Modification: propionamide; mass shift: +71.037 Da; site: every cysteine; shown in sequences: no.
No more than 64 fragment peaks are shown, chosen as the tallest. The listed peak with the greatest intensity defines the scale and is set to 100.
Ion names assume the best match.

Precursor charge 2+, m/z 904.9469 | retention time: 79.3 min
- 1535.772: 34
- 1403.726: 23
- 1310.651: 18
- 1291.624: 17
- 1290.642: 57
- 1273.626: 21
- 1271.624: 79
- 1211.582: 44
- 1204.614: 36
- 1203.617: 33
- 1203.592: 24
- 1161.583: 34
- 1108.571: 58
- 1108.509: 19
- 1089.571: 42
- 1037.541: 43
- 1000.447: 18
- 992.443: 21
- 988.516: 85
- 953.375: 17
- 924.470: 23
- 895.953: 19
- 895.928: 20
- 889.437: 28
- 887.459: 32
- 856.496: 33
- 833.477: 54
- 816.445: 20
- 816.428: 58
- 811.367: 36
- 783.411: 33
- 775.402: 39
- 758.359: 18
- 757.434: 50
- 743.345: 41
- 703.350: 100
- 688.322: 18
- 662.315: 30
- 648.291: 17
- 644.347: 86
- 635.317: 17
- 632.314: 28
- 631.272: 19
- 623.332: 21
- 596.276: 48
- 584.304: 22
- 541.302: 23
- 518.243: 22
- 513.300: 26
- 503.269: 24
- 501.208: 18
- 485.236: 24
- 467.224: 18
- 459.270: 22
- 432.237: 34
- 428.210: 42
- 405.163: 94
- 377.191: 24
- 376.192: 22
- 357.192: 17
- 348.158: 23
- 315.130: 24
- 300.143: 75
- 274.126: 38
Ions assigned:
| m/z | ion |
|---|---|
| 644.347 | y7 |
| 757.434 | y8 |
| 1161.583 | y11 |
| 856.496 | y9 |
| 459.270 | y4 |
| 895.928 | precursor-18(2+) |
| 631.272 | b6-17 |
| 953.375 | b8 |
| 648.291 | b6 |
Best hit: FDTGNLCMVIGGANLGR
Certainty: probable
Molecular formula: C76H125N23O24S2 | Theoretical neutral mass: 1807.8709 Da | Protein: Small ribosomal subunit protein eS4, Y isoform 1 (RPS4Y1, P22090) | Residues: 175-191 | Species: Homo sapiens | Precursor neutral mass: 1807.879 Da | Residues whose order the peaks leave open: F1-L6, C7-M8, G11-A13, N14-R17

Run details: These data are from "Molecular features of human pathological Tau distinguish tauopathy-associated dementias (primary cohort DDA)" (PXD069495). The origin of the sample is Homo sapiens. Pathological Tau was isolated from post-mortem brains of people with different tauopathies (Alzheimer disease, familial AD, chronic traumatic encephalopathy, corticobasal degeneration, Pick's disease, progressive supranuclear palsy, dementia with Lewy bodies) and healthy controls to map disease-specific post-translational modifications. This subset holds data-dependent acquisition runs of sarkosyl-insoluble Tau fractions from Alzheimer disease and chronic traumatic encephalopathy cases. Sample conditions: material: cerebral cortex; clinical group: chronic traumatic encephalopathy; extract: sarkosyl-insoluble fraction. Proteolysis: trypsin. The mass spectrometer used for acquisition was timsTOF Pro.